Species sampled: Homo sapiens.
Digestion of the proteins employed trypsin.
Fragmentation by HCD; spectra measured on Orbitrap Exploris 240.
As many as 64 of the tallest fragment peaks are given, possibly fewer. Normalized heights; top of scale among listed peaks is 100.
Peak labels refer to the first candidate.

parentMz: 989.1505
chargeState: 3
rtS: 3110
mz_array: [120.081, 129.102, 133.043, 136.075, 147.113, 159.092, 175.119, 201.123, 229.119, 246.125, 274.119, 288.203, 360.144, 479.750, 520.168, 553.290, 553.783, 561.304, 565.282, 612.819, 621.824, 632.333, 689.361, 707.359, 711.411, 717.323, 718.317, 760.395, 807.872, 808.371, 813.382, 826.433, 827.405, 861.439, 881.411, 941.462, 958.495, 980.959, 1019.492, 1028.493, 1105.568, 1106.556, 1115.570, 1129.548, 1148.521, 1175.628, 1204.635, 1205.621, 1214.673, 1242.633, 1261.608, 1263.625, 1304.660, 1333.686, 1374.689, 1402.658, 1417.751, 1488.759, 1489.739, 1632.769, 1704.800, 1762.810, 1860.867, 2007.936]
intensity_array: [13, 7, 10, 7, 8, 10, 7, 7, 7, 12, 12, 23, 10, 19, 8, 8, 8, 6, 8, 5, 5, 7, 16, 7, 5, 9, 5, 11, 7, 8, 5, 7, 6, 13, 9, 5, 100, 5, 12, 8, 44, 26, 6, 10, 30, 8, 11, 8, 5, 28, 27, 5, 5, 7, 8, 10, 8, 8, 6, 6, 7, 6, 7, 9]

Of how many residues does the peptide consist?
27 amino acid residues.

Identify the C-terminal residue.
Arginine, symbol R.

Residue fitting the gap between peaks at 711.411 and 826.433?
The interval measures 115.022 and matches aspartate (D), residue mass 115.027.

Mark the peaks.
120.08,imm F
133.04,imm C(cam)
175.12,y1
201.12,a2
229.12,b2
288.20,y2
360.14,internal TEE
479.75,y10++
520.17,internal C(+57.02)TEE
553.29,y11++
561.30,y5
565.28,b10++
612.82,b11-H2O++
621.82,b11++
632.33,y6
689.36,y7
711.41,b6
760.40,y8
807.87,b14-H2O++
808.37,b14-NH3++
826.43,b7
861.44,y9
881.41,b15++
941.46,y10-NH3
958.50,y10
1028.49,b9
1105.57,y11
1129.55,b10
1204.64,y12
1242.63,b11
1333.69,y13
1402.66,b12
1632.77,b14
1860.87,b16
2007.94,b17

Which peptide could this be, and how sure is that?
DLLNRVDSDTLC(+57.02)TEEVFPTAGAGTDLR
Probability: 0.99
Probable co-eluting peptide: SWDTNLIEC(+57.02)NLDQELK (2+), giving y1 147.11, b2 274.12, b6 717.32, y9 1148.52, y10 1261.61, y11 1374.69